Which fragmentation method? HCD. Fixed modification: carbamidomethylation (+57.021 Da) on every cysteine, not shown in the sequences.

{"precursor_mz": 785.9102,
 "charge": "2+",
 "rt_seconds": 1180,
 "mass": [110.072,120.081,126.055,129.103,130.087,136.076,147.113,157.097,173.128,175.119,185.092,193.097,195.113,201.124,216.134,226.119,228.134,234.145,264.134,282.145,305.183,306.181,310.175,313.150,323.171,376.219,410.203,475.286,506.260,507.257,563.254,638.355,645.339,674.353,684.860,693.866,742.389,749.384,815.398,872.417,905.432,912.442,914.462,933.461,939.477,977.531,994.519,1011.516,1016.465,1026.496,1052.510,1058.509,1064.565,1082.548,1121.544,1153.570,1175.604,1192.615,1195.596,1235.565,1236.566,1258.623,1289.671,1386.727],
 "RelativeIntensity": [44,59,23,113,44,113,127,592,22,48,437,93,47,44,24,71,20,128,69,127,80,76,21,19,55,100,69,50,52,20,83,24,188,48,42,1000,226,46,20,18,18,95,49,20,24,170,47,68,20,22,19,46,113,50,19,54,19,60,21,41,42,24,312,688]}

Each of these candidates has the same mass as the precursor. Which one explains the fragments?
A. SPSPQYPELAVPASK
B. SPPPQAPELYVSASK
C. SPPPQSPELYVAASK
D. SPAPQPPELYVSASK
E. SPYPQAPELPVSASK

C.

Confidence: near certain, 99%
Assignments:
y13++: 693.866
y13: 1386.727
a2: 157.097
b2: 185.092
y12: 1289.671
y14++: 742.389
y12++: 645.339
y9: 977.531
y2: 234.145
y1: 147.113
b3: 282.145
immonium Y: 136.076
y1-H2O: 129.103
y10: 1064.565
y4: 376.219
y3: 305.183
internal PQ: 226.119
b3-H2O: 264.134
internal PPQS: 410.203
y11: 1192.615
internal PPQ: 323.171
y5: 475.286
internal PP: 195.113
y1-NH3: 130.087
y13-H2O++: 684.860
y6: 638.355
y2-H2O: 216.134
b11: 1195.596
b5: 507.257
b9: 933.461
internal PQS: 313.150
y11-NH3: 1175.604